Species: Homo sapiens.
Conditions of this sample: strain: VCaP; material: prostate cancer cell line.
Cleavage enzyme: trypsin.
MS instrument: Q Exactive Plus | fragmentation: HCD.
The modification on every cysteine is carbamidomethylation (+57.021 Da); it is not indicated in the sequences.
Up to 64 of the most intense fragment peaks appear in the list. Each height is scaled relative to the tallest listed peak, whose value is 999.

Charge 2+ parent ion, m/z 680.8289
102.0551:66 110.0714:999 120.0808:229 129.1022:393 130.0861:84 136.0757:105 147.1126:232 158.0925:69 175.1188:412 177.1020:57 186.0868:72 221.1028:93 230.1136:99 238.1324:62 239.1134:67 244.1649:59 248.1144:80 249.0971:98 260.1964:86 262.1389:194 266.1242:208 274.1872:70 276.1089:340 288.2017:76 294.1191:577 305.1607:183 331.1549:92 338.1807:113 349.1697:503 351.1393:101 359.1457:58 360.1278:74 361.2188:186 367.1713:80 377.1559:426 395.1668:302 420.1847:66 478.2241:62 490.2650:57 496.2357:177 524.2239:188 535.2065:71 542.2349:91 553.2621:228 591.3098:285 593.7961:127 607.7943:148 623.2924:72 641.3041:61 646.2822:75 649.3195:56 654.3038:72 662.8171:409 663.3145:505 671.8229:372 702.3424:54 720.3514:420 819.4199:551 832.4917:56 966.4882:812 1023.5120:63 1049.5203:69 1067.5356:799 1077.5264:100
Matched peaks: y1 +R (175.1188), y2 +V (274.1872), y3 +S (361.2188), y4 +E (490.2650), y5 +T (591.3098), y6 +E (720.3514), y7 +V (819.4199), y8 +F (966.4882), y9 +T (1067.5356), b2 +[+27.9949]-QH (294.1191), b3 +T (395.1668), b4 +F (542.2349), b5 +V (641.3041), y1-NH3 (158.0925), y6-H2O (702.3424), y9-H2O (1049.5203), y10-H2O²⁺ (593.7961), b2-H2O (276.1089), b3-H2O (377.1559), b4-H2O (524.2239), b5-H2O (623.2924), a2 (266.1242), a3 (367.1713), parent-H2O²⁺ (671.8229), HT-H2O internal (221.1028), HT internal (239.1134), Imm-E (102.0551), Imm-H (110.0714), Imm-F (120.0808)
Rank 1: [+27.9949]-QHTFVETESVR
Confidence in the match: fairly high, 90%
Monoisotopic mass: 1359.6419 Da; Bond coverage: 9 of 10; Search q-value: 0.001; From protein: Coatomer subunit delta (ARCN1, P48444); Residues: 45-55; Protein's organism: Homo sapiens; Neutral mass: 1359.643 Da